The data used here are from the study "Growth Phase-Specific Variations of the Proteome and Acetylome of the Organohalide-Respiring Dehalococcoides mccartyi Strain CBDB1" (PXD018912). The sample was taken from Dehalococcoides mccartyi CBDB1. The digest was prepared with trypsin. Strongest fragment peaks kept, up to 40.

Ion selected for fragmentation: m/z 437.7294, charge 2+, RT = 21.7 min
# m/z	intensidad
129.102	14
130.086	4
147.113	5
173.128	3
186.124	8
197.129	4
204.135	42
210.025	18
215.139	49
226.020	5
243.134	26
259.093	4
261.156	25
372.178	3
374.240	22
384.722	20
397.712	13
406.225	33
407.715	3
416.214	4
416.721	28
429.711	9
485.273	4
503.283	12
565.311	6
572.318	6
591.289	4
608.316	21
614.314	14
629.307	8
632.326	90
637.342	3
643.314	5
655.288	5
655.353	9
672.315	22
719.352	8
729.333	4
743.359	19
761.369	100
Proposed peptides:
1. IEEELGGK - fairly confident
Backbone bonds with an ion: 7 of 7
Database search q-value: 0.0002
Order not fixed by the main ion series: none
Fragment matches:
| m/z | ion |
|---|---|
| 129.102 | y1-18 |
| 130.086 | y1-17 |
| 147.113 | y1 |
| 186.124 | y2-18 |
| 204.135 | y2 |
| 215.139 | a2 |
| 243.134 | b2 |
| 259.093 | int. EE |
| 261.156 | y3 |
| 372.178 | b3 |
| 374.240 | y4 |
| 485.273 | y5-18 |
| 503.283 | y5 |
| 632.326 | y6 |
| 743.359 | y7-18 |
| 761.369 | y7 |